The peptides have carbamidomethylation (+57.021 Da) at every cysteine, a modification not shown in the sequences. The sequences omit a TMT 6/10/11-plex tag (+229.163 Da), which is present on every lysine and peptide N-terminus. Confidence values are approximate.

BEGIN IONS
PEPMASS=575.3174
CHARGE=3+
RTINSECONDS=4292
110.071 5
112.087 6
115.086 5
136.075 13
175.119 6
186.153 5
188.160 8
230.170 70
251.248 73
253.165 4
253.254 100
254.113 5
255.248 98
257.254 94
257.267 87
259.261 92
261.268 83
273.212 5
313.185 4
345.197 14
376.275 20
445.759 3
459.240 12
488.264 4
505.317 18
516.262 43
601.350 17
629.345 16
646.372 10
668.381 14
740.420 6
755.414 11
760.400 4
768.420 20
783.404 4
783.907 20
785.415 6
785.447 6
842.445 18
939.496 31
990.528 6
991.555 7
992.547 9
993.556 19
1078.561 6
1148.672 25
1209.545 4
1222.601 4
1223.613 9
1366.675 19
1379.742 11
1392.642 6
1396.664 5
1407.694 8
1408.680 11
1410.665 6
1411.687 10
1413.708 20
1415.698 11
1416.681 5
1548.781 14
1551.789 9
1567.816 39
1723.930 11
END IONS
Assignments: 376.275: y1, 505.317: y2, 253.165: y2++, 668.381: y3, 755.414: y4, 842.445: y5, 939.496: y6, 1379.742: y10, 345.197: b1, 459.240: b2, 516.262: b3, 629.345: b4, 785.447: b5, 768.420: b5-NH3, 488.264: a3, 601.350: a4, 1723.930: p, 112.087: R-NH3 immonium, 136.075: Y immonium, 230.170: intact tag
ID: DNGIRPSSYEK
Confidence: confident
Modified residues: only the fixed ones; Formula: C69[13C]8H124N18[15N]2O24; Mass error: -0.2 ppm; Cleavages seen: 10 of 10; Organism: Mytilus galloprovincialis; Measured neutral mass: 1722.930 Da; Stretches of unproven order: none

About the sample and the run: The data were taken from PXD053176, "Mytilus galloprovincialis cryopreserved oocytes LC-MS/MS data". The biological source of the sample is Mytilus galloprovincialis. Proteolytic enzyme: trypsin. The experiment used LTQ Orbitrap Elite as its mass spectrometer.